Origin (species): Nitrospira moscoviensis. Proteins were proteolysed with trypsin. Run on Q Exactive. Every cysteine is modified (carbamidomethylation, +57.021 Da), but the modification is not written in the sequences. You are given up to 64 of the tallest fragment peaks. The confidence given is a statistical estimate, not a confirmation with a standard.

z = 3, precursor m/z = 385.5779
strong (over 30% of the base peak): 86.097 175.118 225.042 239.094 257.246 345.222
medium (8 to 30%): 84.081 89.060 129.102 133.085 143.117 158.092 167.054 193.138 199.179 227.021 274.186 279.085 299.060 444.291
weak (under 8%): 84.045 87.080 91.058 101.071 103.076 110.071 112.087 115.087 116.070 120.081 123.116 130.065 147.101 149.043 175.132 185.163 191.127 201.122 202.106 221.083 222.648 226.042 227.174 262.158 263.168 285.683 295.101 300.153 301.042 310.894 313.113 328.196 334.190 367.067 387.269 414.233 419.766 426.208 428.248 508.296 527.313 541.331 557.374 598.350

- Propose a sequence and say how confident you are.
  GIKDLALVGIR
Confidence: 99%

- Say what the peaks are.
  84.081 imm K-NH3 | 86.097 imm L/I | 112.087 imm R-NH3 | 143.117 a2 | 158.092 y1-NH3 | 175.118 y1 | 222.648 y4++ | 300.153 internal DLA | 328.196 y3-NH3 | 345.222 y3 | 414.233 b4 | 428.248 internal KDLA | 444.291 y4 | 527.313 b5 | 557.374 y5 | 598.350 b6

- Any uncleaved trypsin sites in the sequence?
  Missed cleavage count: 1; located after K3.

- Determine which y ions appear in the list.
  y1, y3, y4 and y5.

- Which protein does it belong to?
  Bifunctional protein PyrR (pyrR, A0A0K2GFJ4), residues 38 to 48.